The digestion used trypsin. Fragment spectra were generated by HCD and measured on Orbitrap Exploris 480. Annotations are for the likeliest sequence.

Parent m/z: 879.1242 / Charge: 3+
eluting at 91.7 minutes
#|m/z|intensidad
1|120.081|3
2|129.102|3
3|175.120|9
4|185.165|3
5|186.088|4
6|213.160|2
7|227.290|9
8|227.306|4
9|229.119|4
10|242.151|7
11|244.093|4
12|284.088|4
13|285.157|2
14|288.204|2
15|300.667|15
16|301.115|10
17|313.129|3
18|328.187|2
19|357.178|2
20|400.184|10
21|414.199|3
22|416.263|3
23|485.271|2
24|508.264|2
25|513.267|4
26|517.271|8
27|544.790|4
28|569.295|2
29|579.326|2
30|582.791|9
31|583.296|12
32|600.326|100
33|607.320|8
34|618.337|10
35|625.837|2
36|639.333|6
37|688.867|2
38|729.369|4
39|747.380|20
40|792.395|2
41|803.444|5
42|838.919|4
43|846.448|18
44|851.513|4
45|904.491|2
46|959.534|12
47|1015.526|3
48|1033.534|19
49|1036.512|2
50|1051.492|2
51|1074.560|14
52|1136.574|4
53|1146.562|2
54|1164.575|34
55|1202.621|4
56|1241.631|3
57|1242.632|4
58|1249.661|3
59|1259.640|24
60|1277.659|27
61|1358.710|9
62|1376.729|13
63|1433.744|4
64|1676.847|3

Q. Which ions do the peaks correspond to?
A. 600.326 is y(4)-H2O, 1164.575 is b(10), 1277.659 is b(11), 1259.640 is y(10), 747.380 is y(5), 1033.534 is b(9), 846.448 is y(6), 1074.560 is y(8), 1376.729 is b(12), 959.534 is y(7), 583.296 is b(10)++ iso1, 400.184 is int. VGQD, 618.337 is y(4), 301.115 is int. GQD, 582.791 is b(10)++, 1358.710 is y(11), 175.120 is y(1), 607.320 is b(5), 517.271 is b(9)++, 242.151 is b(2), 639.333 is b(11)++, 803.444 is b(7), 729.369 is y(5)-H2O, 838.919 is b(15)++, 1202.621 is y(9), 1433.744 is b(13), 244.093 is int. QD, 1242.632 is y(10)-H2O iso1, 229.119 is int. VE, 186.088 is int. GQ, 1136.574 is a(10), 416.263 is y(3), 414.199 is int. GQDL, 1241.631 is y(10)-H2O, 185.165 is int. IV-CO, 1249.661 is a(11), 1015.526 is b(9)-H2O, 1676.847 is b(15), 213.160 is int. IV, 904.491 is b(8), 328.187 is int. DLV, 1146.562 is b(10)-H2O, 508.264 is b(9)-H2O++, 288.204 is y(2), 285.157 is int. VGQ, 357.178 is int. QVE, 579.326 is a(5), 688.867 is b(12)++

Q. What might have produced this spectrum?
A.
  LQVEHPVTEMIVGQDLVEW[Oxidation]QIR 90%

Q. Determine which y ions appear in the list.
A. y1, y2, y3, y4, y5, y6, y7, y8, y9, y10 and y11.

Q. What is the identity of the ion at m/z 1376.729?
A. m/z 1376.729 corresponds to b(12), i.e. the first 12 residues (LQVEHPVTEMIV), charge 1+.

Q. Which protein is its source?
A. Methylcrotonoyl-CoA carboxylase subunit alpha, mitochondrial (MCCA, Q42523), residues 330 to 351 (not unique: other genes encoding it, 2).